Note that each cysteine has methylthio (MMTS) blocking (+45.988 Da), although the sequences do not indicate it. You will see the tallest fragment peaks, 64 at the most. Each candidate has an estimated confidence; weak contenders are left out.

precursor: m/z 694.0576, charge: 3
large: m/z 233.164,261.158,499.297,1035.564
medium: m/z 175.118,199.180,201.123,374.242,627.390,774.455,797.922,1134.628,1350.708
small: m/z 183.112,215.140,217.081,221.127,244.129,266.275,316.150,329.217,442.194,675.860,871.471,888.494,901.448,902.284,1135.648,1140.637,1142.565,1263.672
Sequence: IFLISGVSEVFNFKPQVR - secure
Mods: none | Elemental formula: C99H154N24O25 | Bond coverage: 11 of 17 | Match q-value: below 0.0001 | Organism: Saccharomyces cerevisiae | Stretches of unproven order: I1-F2, I4-V7, P15-V17
Assigned peaks: y1 175.118; int(IS-H2O) 183.112; int(IS) 201.123; int(SE) 217.081; a2 233.164; int(SGV) 244.129; b2 261.158; int(VSE) 316.150; b3 374.242; y4 499.297; y5 627.390; y11²⁺ 675.860; y6 774.455; y7-NH3 871.471; y7 888.494; y8 1035.564; y9 1134.628; y10 1263.672; y11 1350.708

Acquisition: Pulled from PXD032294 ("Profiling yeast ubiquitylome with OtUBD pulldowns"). The sample material stems from Saccharomyces cerevisiae. Experimental condition: material: whole cell lysate, affinity pulldown eluate; medium: YPD; time: mid-exponential phase. Proteins were subjected to digestion with trypsin. Spectrometer: Q Exactive.